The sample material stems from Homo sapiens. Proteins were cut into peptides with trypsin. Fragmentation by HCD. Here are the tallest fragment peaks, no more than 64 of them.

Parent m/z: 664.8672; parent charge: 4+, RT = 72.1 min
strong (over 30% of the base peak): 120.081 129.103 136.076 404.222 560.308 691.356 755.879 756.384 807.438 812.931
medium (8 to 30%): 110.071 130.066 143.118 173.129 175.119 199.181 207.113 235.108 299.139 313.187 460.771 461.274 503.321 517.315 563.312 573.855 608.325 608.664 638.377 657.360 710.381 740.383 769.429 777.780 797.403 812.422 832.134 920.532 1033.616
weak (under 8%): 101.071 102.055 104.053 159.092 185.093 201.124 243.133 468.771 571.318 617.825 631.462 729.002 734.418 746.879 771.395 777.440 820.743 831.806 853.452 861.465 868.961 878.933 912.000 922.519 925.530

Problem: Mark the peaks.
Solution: {"imm E": 102.055, "imm F": 120.081, "imm Y": 136.076, "int(SL-CO)": 173.129, "y1": 175.119, "int(PS)": 185.093, "int(SL)": 201.124, "int(FS-CO)": 207.113, "int(FS)": 235.108, "int(IE)": 243.133, "a2": 299.139, "int(PSK)": 313.187, "b6++": 404.222, "b7++": 460.771, "b8++": 517.315, "y10++": 560.308, "y5": 563.312, "b9++": 573.855, "y11++": 617.825, "b10++": 638.377, "y12++": 691.356, "y6": 710.381, "y13-H2O++": 746.879, "y13++": 755.879, "y13++ M+1": 756.384, "b12++": 769.429, "y20+++": 777.440, "y20+++ M+1": 777.780, "b6": 807.438, "y14++": 812.422, "y14++ M+1": 812.931, "y21+++": 831.806, "y21+++ M+1": 832.134, "b14++": 861.465, "y15++": 868.961, "b7": 920.532, "b8": 1033.616}

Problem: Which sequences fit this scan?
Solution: {"YYKRPVLLIEFDPSKPFSLTSR": "99%"}

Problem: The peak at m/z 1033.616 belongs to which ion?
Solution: Ion b8 is the peak at m/z 1033.616: the first 8 residues (YYKRPVLL), charge 1+.